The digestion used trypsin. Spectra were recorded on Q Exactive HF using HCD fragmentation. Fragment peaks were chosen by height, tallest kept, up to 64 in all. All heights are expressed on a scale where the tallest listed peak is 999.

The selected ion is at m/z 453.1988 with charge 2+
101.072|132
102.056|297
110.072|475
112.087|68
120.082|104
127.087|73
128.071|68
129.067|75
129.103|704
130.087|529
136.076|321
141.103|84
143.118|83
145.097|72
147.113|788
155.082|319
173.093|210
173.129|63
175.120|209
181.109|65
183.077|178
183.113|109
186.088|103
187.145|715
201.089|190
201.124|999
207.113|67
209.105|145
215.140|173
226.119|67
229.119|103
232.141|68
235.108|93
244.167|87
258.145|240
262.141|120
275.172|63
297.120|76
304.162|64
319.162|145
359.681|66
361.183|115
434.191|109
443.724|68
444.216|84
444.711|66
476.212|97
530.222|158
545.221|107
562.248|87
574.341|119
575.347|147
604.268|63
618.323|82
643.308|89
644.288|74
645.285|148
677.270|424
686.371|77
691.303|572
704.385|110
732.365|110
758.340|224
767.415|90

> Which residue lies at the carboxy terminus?
Lysine (K)

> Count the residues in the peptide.
8 residues in total.

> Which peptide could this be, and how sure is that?
DLDQDGDK
Match probability: 99%

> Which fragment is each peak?
- 147.113: y1
- 262.141: y2
- 319.162: y3
- 434.191: y4
- 562.248: y5
- 677.270: y6
- 229.119: b2
- 129.103: y1-18
- 130.087: y1-17
- 545.221: y5-17
- 201.124: a2
- 101.072: immonium Q

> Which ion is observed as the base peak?
The ion observed at m/z 201.124 is a2. It represents the first 2 residues (DL), charge 1+, minus CO.

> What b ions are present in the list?
b2.